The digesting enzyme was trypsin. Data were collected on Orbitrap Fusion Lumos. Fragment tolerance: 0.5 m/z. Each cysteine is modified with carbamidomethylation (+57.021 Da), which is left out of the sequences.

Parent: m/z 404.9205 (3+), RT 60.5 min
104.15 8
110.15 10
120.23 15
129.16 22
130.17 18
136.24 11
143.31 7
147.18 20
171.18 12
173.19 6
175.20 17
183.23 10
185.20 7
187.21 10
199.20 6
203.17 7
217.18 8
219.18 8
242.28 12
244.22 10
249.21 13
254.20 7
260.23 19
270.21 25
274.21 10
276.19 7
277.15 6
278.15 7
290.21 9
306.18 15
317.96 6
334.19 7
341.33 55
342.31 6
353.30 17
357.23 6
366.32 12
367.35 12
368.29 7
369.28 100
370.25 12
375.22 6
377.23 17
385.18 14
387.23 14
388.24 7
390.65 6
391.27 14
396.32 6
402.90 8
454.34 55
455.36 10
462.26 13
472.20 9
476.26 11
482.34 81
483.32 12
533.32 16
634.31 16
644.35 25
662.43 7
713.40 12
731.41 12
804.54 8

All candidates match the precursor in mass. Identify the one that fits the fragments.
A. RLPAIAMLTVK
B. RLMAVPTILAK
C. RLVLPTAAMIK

C - RLVLPTAAMIK.

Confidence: 99%
What each peak is: {"104.15": "immonium M", "129.16": "a1 or y1-H2O", "147.18": "y1", "185.20": "b3++", "260.23": "y2", "270.21": "b2", "290.21": "b5++", "317.96": "y6++", "341.33": "a3", "357.23": "y7-H2O++", "366.32": "y7++", "369.28": "b3", "370.25": "b3 M+1", "391.27": "y3", "402.90": "b8-H2O++", "454.34": "a4", "462.26": "y4", "472.20": "y9++", "482.34": "b4", "483.32": "b4 M+1", "533.32": "y5", "634.31": "y6", "662.43": "b6-H2O", "731.41": "y7", "804.54": "b8-H2O"}